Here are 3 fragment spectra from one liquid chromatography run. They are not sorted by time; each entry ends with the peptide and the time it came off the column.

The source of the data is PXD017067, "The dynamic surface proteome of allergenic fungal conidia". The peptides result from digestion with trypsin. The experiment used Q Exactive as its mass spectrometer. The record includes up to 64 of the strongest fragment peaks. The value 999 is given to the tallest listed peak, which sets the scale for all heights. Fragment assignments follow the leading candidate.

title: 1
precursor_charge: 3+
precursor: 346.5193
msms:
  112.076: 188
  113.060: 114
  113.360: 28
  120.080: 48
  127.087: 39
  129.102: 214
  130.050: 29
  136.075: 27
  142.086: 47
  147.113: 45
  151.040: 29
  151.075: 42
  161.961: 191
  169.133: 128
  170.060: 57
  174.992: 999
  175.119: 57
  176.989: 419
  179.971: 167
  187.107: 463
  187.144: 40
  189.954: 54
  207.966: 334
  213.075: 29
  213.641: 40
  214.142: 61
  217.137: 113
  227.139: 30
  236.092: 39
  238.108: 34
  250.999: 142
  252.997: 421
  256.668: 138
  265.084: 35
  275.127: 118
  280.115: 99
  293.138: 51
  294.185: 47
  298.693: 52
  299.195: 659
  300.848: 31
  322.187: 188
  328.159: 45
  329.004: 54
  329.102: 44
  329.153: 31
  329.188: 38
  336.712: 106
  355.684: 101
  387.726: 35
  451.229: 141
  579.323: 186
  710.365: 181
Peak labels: 120.080 F immonium, 175.119 y1, 187.107 a2, 322.187 y2, 355.684 y5++, 451.229 y3, 579.323 y4, 710.365 y5
Hits:
1. DVIMKEFR, very high, 98%
Eluted at 20.9 min

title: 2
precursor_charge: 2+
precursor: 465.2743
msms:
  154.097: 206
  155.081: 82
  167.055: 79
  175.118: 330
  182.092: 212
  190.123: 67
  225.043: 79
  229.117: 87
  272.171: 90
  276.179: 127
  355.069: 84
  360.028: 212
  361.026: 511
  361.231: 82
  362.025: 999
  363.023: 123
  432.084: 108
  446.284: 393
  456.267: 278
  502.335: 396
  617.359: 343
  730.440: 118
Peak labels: 175.118 y1, 182.092 b2-H2O, 456.267 prec-H2O++, 502.335 y4, 617.359 y5, 730.440 y6
Hits:
1. QALDTLIR, very high, 98%
Eluted at 28.1 min

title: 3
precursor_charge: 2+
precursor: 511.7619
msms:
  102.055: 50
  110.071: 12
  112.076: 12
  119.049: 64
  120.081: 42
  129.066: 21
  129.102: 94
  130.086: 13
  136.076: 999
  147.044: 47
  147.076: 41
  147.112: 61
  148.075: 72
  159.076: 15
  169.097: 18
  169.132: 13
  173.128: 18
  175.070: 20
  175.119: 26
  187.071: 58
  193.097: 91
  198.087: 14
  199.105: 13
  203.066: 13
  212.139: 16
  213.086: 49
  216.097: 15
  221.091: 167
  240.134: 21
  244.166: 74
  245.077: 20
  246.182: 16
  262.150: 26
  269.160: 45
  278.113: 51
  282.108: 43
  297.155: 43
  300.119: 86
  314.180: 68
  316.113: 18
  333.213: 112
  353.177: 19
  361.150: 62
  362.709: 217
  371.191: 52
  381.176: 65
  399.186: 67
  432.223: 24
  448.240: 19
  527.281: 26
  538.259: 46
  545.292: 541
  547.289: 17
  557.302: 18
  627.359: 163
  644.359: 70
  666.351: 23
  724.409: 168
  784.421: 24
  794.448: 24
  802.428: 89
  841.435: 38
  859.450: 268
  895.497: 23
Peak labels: 129.102 y1-H2O, 130.086 y1-NH3, 136.076 Y immonium, 147.112 y1, 159.076 int GT, 175.070 int DS-CO, 193.097 a2, 198.087 int GGT-H2O, 203.066 int DS, 213.086 int PD, 216.097 int GGT, 221.091 b2, 246.182 y2, 278.113 b3, 282.108 int PDS-H2O, 300.119 int PDS, 333.213 y3, 361.150 b4-H2O, 399.186 int VPDS, 448.240 y4, 527.281 y5-H2O, 545.292 y5, 644.359 y6, 784.421 y8-H2O, 802.428 y8, 841.435 y9-H2O, 859.450 y9
Hits:
1. YGGTVPDSVK, very high, 99%
Eluted at 13.7 min